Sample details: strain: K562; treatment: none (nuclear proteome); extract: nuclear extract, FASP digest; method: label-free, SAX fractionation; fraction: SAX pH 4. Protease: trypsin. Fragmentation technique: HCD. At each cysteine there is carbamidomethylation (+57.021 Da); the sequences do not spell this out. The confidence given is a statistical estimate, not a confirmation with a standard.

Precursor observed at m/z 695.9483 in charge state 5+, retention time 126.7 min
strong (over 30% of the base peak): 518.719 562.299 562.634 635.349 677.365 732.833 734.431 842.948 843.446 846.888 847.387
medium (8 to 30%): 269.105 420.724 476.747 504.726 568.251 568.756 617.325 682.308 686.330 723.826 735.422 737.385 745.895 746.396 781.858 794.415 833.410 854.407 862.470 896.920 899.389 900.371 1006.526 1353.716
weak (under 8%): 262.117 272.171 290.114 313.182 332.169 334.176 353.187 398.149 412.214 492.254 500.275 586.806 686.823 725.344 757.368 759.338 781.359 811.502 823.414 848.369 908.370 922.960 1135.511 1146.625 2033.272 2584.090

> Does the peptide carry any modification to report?
Modifications to report: none.

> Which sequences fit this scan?
HMELEQMHVLDTPMVPPHPSLGHQVSYLPR
Est. probability: 99%
Alternative assignments: none in contention

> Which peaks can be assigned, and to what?
| m/z | ion |
|---|---|
| 269.105 | b2 |
| 272.171 | y2 |
| 332.169 | internal PPH |
| 398.149 | b3 |
| 492.254 | internal PSLGH |
| 500.275 | y8 2+ |
| 518.719 | b8 2+ |
| 562.299 | y15 3+ |
| 562.634 | y15 3+ isotope |
| 568.251 | b9 2+ |
| 568.756 | b9 2+ isotope |
| 635.349 | y5 |
| 677.365 | y12 2+ |
| 682.308 | b11 2+ |
| 723.826 | b12-H2O 2+ |
| 732.833 | b12 2+ |
| 734.431 | y6 |
| 737.385 | y13-NH3 2+ |
| 745.895 | y13 2+ |
| 781.359 | b13 2+ |
| 781.858 | b13 2+ isotope |
| 794.415 | y14 2+ |
| 842.948 | y15 2+ |
| 843.446 | y15 2+ isotope |
| 846.888 | b14 2+ |
| 847.387 | b14 2+ isotope |
| 862.470 | y7 |
| 899.389 | b7 |
| 1006.526 | y18 2+ |
| 1135.511 | b9 |
| 1353.716 | y12 |

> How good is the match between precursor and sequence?
Calculated m/z: 695.9473; error: +1.5 ppm.

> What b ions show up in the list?
b2, b3, b7, b8, b9, b11, b12, b13 and b14.

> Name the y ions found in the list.
y2, y5, y6, y7, y8, y12, y13, y14, y15 and y18.

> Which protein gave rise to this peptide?
Transcription factor PU.1 (SPI1, P17947), residues 87 to 116.